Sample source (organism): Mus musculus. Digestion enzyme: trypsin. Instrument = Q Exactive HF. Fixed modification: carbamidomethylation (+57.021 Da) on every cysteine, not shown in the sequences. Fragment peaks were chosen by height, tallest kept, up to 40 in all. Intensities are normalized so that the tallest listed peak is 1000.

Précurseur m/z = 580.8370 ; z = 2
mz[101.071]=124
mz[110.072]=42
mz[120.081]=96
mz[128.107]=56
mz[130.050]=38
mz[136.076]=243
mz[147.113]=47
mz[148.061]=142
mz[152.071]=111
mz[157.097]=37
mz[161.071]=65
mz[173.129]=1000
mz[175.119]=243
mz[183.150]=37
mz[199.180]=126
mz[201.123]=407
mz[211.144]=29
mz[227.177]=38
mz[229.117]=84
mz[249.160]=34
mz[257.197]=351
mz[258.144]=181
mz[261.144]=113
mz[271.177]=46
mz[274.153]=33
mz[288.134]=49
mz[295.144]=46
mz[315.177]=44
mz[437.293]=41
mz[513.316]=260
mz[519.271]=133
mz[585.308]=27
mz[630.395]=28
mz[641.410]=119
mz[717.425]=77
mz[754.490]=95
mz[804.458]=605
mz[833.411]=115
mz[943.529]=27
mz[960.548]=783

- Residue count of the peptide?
  11 residues in total.

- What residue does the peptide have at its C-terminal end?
  R = arginine.

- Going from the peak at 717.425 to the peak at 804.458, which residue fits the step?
  A residue mass of 87.032, that of serine (S), matches the observed gap of 87.033.

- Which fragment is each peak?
  175.119 [y1] | 630.395 [y5] | 717.425 [y6] | 804.458 [y7] | 960.548 [y9] | 201.123 [b2] | 258.144 [b3] | 271.177 [y2-NH3] | 943.529 [y9-NH3] | 173.129 [a2] | 157.097 [int. VG] | 199.180 [int. LI-CO] | 227.177 [int. LI] | 101.071 [imm(Q)]

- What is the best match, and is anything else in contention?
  {"TVGVSSTQLIR": 0.99}

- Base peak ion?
  m/z 173.129 represents a2, namely the first 2 residues (TV), charge 1+, minus CO.

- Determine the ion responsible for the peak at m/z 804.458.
  The annotation at m/z 804.458 is y7, which stands for the last 7 residues (SSTQLIR), charge 1+.

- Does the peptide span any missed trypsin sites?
  No.

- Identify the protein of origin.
  H-2 class II histocompatibility antigen, A-D beta chain (H2-Ab1, P01921), residues 167 to 177; it is shared, with other genes numbering 12.